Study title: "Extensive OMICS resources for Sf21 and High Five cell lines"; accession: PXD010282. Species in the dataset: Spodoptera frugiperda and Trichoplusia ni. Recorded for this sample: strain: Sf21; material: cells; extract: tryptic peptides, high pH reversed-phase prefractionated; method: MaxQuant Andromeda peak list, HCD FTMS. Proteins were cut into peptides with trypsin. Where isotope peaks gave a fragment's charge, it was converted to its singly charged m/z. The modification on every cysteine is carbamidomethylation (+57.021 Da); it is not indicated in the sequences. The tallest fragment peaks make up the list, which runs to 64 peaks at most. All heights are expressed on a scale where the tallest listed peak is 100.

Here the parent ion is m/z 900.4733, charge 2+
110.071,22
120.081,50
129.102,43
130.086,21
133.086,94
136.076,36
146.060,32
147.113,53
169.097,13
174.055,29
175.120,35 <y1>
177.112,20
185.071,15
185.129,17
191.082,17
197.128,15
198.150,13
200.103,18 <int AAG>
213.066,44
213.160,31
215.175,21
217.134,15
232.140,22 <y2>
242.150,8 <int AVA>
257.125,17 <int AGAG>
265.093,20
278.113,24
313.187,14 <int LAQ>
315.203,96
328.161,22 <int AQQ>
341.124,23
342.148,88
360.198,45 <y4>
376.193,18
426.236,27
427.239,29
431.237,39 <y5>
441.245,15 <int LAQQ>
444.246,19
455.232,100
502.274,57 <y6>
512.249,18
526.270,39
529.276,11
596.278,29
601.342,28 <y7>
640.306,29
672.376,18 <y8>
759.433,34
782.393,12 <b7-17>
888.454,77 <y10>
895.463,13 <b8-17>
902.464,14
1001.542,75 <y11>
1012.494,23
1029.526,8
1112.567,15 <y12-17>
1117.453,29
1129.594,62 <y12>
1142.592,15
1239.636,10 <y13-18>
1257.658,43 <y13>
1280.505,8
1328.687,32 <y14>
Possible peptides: {"CVVLAQQLESAVAAGAGR": "99%"}
Chemical formula: C75H130N24O25S | Mass error: -2.2 ppm | Explained intensity: 34% | Measured neutral mass: 1798.932 Da